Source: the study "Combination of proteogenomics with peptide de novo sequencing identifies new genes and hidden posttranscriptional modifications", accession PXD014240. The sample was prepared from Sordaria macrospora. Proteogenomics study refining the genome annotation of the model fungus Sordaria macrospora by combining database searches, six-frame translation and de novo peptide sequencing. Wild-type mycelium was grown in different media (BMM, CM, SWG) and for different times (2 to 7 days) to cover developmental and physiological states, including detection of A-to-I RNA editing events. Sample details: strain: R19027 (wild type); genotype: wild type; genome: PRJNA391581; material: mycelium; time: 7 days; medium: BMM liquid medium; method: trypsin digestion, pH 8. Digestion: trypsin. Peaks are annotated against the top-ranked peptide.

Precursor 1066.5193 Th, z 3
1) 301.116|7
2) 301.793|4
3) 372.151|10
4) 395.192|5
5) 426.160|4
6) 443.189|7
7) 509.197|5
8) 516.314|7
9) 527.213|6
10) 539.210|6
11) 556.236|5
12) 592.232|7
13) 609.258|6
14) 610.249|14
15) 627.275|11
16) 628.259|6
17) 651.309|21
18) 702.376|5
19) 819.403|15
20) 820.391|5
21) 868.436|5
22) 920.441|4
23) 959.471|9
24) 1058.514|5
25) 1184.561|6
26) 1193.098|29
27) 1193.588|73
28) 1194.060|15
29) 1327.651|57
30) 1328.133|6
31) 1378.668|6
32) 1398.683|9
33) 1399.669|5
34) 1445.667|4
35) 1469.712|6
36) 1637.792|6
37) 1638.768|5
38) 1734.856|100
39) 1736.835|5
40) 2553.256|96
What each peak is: 301.116 b3; 372.151 b4; 395.192 int. PPAE; 426.160 b5-17; 443.189 b5; 516.314 y5; 527.213 b6-17; 627.275 b7-18; 628.259 b7-17; 651.309 int. PPAEQQ; 702.376 y7; 819.403 y18^2; 959.471 y10; 1184.561 y25-17^2; 1193.098 y25^2; 1327.651 y14; 1398.683 y15; 1445.667 b15-18; 1469.712 y16; 1637.792 y18; 1734.856 y19; 2553.256 y27
Leading candidate: ADNAATTPAPPAEQQPPAAAPAAEGAEGEGPSKK (prob. 0.90)
Elemental formula: C135H213N39O51
Mass error: +2.8 ppm
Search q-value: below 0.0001
Organism: Sordaria macrospora
Order not shown by the fragments: A1-N3, P8-A9, P10-Q15, P17-A18, P21-E24, G25-E27, G28-E29, G30-K34